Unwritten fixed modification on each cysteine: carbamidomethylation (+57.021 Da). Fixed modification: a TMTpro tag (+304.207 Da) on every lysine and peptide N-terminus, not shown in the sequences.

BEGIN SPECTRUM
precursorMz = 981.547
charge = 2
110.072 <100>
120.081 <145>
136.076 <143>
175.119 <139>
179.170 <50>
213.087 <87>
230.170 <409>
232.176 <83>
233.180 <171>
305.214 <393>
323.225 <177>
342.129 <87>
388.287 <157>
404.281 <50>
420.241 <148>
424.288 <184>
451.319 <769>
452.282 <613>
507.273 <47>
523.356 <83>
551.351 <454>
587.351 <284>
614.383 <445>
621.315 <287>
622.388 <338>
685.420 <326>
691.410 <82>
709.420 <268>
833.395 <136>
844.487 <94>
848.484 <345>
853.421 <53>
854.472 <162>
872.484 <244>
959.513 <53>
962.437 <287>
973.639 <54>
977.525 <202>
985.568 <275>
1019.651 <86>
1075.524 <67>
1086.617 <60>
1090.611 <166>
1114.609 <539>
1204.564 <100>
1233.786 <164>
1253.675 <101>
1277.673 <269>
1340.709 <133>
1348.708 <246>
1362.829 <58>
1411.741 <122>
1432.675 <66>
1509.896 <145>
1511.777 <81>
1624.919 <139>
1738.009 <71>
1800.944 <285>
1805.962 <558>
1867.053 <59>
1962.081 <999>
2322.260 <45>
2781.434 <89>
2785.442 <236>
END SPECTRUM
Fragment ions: imm F = 120.08 | imm Y = 136.08 | intact tag = 305.21 | a1 = 424.29 | y1 = 451.32 | b1 = 452.28 | a2 = 523.36 | b2 = 551.35 | y2 = 614.38 | b3 = 622.39 | y3 = 685.42 | b4-H2O = 691.41 | b4 = 709.42 | a5 = 844.49 | y4 = 848.48 | b5-H2O = 854.47 | b5 = 872.48 | y5-H2O = 959.51 | y5 = 977.53 | b6 = 985.57 | a7 = 1086.62 | y6 = 1090.61 | b7 = 1114.61 | y7 = 1253.68 | b8 = 1277.67 | y8 = 1340.71 | b9 = 1348.71 | y9 = 1411.74 | b10 = 1511.78 | precursor = 1962.08
Match: FVASYLEYAYK
Chance of being right: 0.99
Calculated monoisotopic mass: 1961.0795 Da | Source protein: Target of EGR1 protein 1 (TOE1, A0A9F2NG88) | Organism: Python bivittatus | Observed mass: 1961.079 Da

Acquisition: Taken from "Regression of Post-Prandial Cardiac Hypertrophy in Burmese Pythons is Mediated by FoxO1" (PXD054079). Taxon: Python bivittatus. Protein digestion was performed with trypsin. For these measurements the instrument was Q Exactive HF-X. Peaks come from MaxQuant's processed lists, in which most multiply charged fragments are given as 1+.